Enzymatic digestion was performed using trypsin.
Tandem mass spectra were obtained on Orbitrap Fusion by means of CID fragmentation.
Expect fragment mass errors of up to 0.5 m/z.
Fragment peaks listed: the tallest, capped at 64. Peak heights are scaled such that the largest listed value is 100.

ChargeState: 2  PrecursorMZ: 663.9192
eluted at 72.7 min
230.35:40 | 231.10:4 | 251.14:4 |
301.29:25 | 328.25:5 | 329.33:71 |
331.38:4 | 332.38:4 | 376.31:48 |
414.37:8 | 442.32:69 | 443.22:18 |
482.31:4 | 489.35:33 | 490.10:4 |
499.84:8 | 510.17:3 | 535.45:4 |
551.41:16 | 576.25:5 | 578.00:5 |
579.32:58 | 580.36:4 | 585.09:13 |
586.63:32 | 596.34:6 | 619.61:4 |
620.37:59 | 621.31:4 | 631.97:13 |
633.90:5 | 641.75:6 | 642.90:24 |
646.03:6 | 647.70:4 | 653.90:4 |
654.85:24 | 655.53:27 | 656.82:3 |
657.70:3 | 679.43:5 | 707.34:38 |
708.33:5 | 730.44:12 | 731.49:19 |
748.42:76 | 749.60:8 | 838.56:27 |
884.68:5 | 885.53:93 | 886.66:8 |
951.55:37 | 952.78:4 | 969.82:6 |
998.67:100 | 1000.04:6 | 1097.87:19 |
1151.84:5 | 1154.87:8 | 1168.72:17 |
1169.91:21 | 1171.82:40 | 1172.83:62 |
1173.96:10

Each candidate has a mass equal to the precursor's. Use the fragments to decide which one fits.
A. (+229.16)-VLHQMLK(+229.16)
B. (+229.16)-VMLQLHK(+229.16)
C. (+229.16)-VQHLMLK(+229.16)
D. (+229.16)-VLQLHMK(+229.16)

(+229.16)-VLHQMLK(+229.16), listed as A. Tally of matched b and y ions: 13 for A, 5 for B, 9 for C and 8 for D.

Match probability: 99%
Matched peaks: 301.29 is a1; 329.33 is b1; 376.31 is y1; 414.37 is a2; 442.32 is b2; 443.22 is b2 isotope; 489.35 is y2; 499.84 is y6^2; 551.41 is a3; 579.32 is b3; 580.36 is b3 isotope; 620.37 is y3; 621.31 is y3 isotope; 654.85 is p-H2O^2; 679.43 is a4; 707.34 is b4; 708.33 is b4 isotope; 730.44 is y4-H2O; 731.49 is y4-NH3; 748.42 is y4; 749.60 is y4 isotope; 838.56 is b5; 885.53 is y5; 886.66 is y5 isotope; 951.55 is b6; 998.67 is y6